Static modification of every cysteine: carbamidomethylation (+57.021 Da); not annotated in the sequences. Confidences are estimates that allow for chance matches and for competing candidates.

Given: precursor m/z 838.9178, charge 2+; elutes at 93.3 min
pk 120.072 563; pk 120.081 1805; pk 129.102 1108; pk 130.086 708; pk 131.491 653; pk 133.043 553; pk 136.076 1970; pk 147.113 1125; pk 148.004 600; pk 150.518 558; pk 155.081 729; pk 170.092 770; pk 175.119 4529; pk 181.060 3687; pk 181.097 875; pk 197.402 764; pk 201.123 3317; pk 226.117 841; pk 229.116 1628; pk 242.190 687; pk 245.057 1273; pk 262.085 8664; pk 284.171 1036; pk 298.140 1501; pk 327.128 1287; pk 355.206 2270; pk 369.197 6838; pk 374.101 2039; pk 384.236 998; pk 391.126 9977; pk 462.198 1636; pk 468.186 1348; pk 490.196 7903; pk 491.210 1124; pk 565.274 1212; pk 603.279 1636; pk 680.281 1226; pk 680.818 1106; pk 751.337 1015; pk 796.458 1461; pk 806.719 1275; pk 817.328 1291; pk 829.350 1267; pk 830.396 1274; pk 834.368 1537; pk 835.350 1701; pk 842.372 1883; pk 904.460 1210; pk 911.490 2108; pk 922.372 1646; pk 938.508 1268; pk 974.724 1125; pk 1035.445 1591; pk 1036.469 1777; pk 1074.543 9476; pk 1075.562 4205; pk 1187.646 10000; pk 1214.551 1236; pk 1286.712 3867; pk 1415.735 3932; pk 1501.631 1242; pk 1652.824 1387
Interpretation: NM(ox)EVLYDSLQLAHK, probability 99%
Modified residues: oxidation on M2
Formula: C73H117N19O24S
Calculated mass: 1675.8240 Da
Error: -1.7 ppm
Protein: DNA polymerase epsilon catalytic subunit A (POLE, Q07864)
Observed mass: 1675.821 Da
Order not shown by the fragments: N1-M2, S8-L11
Peak labels: {"y1": 147.113, "y2": 284.171, "y3": 355.206, "y7": 796.458, "y8": 911.490, "y9": 1074.543, "y10": 1187.646, "y11": 1286.712, "y12": 1415.735, "b2": 262.085, "b3": 391.126, "b4": 490.196, "b5": 603.279, "y1-H2O": 129.102, "y1-NH3": 130.086, "b2-NH3": 245.057, "b3-CH4SO": 327.128, "b3-NH3": 374.101, "a4": 462.198, "precursor-NH3^2": 830.396, "int SL": 201.123, "int EV": 229.116, "Imm-Y": 136.076}

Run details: Organism of origin: Homo sapiens. Conditions of this sample: strain: K562; treatment: none (nuclear proteome); extract: nuclear extract, FASP digest; method: label-free, SAX fractionation; fraction: SAX pH 5. Protease for the digest: trypsin. The fragments were produced by HCD.